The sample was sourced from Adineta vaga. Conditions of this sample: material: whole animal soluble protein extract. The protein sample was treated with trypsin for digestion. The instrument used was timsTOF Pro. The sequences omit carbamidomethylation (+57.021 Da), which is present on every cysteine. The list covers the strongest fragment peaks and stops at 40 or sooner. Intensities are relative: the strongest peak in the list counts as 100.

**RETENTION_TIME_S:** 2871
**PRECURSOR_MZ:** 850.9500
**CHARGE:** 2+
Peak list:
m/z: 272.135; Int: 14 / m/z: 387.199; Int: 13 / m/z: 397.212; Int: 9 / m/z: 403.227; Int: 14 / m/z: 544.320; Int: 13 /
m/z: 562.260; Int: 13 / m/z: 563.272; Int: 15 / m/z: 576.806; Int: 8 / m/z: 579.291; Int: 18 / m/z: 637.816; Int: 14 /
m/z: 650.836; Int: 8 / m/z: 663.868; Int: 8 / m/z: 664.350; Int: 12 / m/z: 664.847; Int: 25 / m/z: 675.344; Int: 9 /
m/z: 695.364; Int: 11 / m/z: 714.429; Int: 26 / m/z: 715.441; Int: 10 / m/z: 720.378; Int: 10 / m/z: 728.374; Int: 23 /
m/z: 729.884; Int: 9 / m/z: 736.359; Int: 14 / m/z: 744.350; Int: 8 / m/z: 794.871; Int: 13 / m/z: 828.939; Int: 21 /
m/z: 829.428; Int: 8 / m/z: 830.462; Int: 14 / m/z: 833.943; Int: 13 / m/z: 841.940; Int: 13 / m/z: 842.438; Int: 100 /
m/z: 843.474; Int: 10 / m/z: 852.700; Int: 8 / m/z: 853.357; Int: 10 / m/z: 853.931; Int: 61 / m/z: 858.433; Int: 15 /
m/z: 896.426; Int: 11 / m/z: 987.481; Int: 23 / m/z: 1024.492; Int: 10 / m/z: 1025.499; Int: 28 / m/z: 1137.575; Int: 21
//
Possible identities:
  RTEQISE(+14.02)EVAAAINR | 25%
  RTE(+14.02)QISEEVAAAINR | 5%
  R(+14.02)TEQISEEVAAAINR | 5%
Positional isomers that this scan does not fully resolve.
Identified fragments, assuming the first:
y2-NH3	272.135
b3	387.199
y5	544.320
b10++	579.291
y7	714.429
parent-H2O++	841.940
parent-NH3++	842.438
y8	843.474
b7	858.433
b8	987.481